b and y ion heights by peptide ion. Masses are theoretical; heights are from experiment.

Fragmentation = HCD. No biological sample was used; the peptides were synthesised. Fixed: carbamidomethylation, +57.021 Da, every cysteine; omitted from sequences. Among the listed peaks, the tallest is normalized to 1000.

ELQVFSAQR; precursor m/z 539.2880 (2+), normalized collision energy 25
m/z 175.119 (I=40) y1+
m/z 243.134 (I=90) b2+
m/z 303.178 (I=50) y2+
m/z 304.661 (I=50) y5++
m/z 371.193 (I=220) b3+
m/z 374.215 (I=110) y3+
m/z 418.225 (I=120) y7++
m/z 461.247 (I=470) y4+
m/z 470.261 (I=70) b4+
m/z 474.767 (I=20) y8++
m/z 608.315 (I=1000) y5+
m/z 617.329 (I=20) b5+
m/z 707.383 (I=550) y6+
m/z 835.442 (I=260) y7+

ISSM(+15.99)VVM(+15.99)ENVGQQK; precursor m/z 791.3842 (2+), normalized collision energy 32
m/z 147.113 (I=130) y1+
m/z 201.123 (I=150) b2+
m/z 275.171 (I=260) y2+
m/z 288.155 (I=90) b3+
m/z 403.230 (I=100) y3+
m/z 435.191 (I=310) b4+
m/z 460.251 (I=1000) y4+
m/z 475.224 (I=50) y8++
m/z 524.758 (I=50) y9++
m/z 534.259 (I=240) b5+
m/z 559.320 (I=330) y5+
m/z 574.292 (I=30) y10++
m/z 633.328 (I=80) b6+
m/z 647.810 (I=60) y11++
m/z 673.363 (I=400) y6+
m/z 691.326 (I=50) y12++
m/z 734.842 (I=10) y13++
m/z 780.363 (I=30) b7+
m/z 802.405 (I=450) y7+
m/z 909.406 (I=20) b8+
m/z 949.441 (I=940) y8+
m/z 1023.449 (I=30) b9+
m/z 1048.509 (I=950) y9+
m/z 1122.517 (I=30) b10+
m/z 1147.578 (I=430) y10+
m/z 1294.613 (I=30) y11+
m/z 1381.645 (I=40) y12+
m/z 1468.677 (I=30) y13+

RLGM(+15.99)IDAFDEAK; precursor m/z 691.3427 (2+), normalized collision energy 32
m/z 147.113 (I=682) y1+
m/z 218.150 (I=1000) y2+
m/z 347.193 (I=273) y3+
m/z 387.202 (I=91) b7++
m/z 462.219 (I=136) y4+
m/z 474.249 (I=91) b4+
m/z 518.250 (I=45) b9++
m/z 587.333 (I=91) b5+
m/z 609.288 (I=45) y5+
m/z 680.325 (I=273) y6+
m/z 702.360 (I=409) b6+
m/z 773.397 (I=364) b7+
m/z 920.466 (I=227) b8+
m/z 1035.493 (I=636) b9+
m/z 1164.535 (I=545) b10+
m/z 1235.573 (I=318) b11+

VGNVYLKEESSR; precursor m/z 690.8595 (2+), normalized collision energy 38
m/z 136.074 (I=120) immonium Y
m/z 157.097 (I=120) b2+
m/z 175.119 (I=170) y1+
m/z 262.151 (I=40) y2+
m/z 271.140 (I=990) b3+
m/z 349.183 (I=220) y3+
m/z 368.185 (I=60) y6++
m/z 370.208 (I=140) b4+
m/z 424.727 (I=40) y7++
m/z 478.226 (I=260) y4+
m/z 506.259 (I=130) y8++
m/z 533.272 (I=50) b5+
m/z 555.793 (I=80) y9++
m/z 607.268 (I=490) y5+
m/z 612.815 (I=50) y10++
m/z 641.325 (I=130) y11++
m/z 646.356 (I=10) b6+
m/z 735.363 (I=750) y6+
m/z 848.447 (I=760) y7+
m/z 1011.511 (I=1000) y8+
m/z 1110.579 (I=120) y9+
m/z 1224.622 (I=40) y10+
m/z 1281.643 (I=50) y11+

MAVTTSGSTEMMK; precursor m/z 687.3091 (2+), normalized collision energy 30
m/z 147.113 (I=80) y1+
m/z 203.085 (I=1000) b2+
m/z 278.153 (I=60) y2+
m/z 302.153 (I=320) b3+
m/z 403.201 (I=100) b4+
m/z 409.194 (I=140) y3+
m/z 536.736 (I=20) y10++
m/z 538.236 (I=60) y4+
m/z 639.284 (I=80) y5+
m/z 726.316 (I=70) y6+
m/z 783.338 (I=350) y7+
m/z 870.370 (I=540) y8+
m/z 971.417 (I=640) y9+
m/z 1072.465 (I=950) y10+
m/z 1171.533 (I=240) y11+
m/z 1242.570 (I=110) y12+

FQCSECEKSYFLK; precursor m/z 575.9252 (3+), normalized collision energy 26
m/z 147.113 (I=60) y1+
m/z 260.197 (I=30) y2+
m/z 276.134 (I=230) b2+
m/z 407.265 (I=10) y3+
m/z 436.165 (I=20) b3+
m/z 537.768 (I=30) y8++
m/z 602.289 (I=30) y9++
m/z 645.805 (I=150) y10++
m/z 657.361 (I=30) y5+
m/z 725.821 (I=1000) y11++
m/z 785.456 (I=20) y6+
m/z 789.850 (I=100) y12++
m/z 1074.529 (I=20) y8+
m/z 1203.571 (I=10) y9+